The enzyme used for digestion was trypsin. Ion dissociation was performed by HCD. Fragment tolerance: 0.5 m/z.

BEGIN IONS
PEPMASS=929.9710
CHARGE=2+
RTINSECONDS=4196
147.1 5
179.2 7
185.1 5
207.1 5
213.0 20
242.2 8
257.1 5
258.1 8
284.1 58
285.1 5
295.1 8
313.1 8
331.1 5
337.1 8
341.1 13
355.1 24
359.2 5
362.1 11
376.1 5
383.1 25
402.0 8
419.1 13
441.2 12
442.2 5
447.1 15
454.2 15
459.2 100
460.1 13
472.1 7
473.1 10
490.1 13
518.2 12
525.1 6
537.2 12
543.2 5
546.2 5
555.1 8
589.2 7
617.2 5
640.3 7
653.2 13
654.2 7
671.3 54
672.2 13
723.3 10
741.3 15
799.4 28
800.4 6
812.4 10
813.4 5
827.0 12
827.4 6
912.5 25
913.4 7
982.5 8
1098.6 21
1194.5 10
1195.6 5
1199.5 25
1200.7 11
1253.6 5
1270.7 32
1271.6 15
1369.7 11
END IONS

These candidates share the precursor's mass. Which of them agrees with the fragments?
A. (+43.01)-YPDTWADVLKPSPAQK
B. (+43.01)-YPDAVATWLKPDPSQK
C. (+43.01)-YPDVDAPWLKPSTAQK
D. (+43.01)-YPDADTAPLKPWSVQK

B
The b and y ion matches total 5 for A, 15 for B, 7 for C and 6 for D.

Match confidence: 0.90
Fragment ions:
147.1: y1
179.2: a1
207.1: b1
257.1: y2-H2O
258.1: y2-NH3
362.1: y3
419.1: b3
441.2: y4-H2O
459.2: y4
460.1: y4 13C
472.1: b4-H2O
473.1: b4-NH3
490.1: b4
589.2: b5
653.2: y6-H2O
671.3: y6
672.2: y6 13C
799.4: y7
800.4: y7 13C
827.0: y15²⁺
912.5: y8
913.4: y8 13C
1098.6: y9
1199.5: y10
1200.7: y10 13C
1253.6: y11-NH3
1270.7: y11
1271.6: y11 13C
1369.7: y12